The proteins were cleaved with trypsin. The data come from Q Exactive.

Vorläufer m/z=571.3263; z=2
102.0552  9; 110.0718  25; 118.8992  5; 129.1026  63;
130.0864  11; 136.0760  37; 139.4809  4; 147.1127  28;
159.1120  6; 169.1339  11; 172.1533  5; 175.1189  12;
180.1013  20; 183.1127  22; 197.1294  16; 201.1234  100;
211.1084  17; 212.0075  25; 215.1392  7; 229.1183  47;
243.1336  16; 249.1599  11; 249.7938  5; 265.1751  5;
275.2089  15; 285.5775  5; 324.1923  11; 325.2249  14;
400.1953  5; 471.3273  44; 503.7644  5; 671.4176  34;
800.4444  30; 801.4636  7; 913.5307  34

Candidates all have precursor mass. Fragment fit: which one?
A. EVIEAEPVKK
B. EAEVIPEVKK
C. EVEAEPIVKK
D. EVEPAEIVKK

A
Matched fragment ions of the b and y series: 7 for A, 2 for B, 4 for C and 4 for D.

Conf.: 0.99
Fragment matches: 147.1127 -> y1; 275.2089 -> y2; 471.3273 -> y4; 671.4176 -> y6; 800.4444 -> y7; 913.5307 -> y8; 229.1183 -> b2; 129.1026 -> y1-H2O; 130.0864 -> y1-NH3; 211.1084 -> b2-H2O; 324.1923 -> b3-H2O; 102.0552 -> a1; 201.1234 -> a2; 169.1339 -> PV-CO internal; 197.1294 -> PV internal; 215.1392 -> IE-CO internal; 243.1336 -> IE internal; 325.2249 -> PVK internal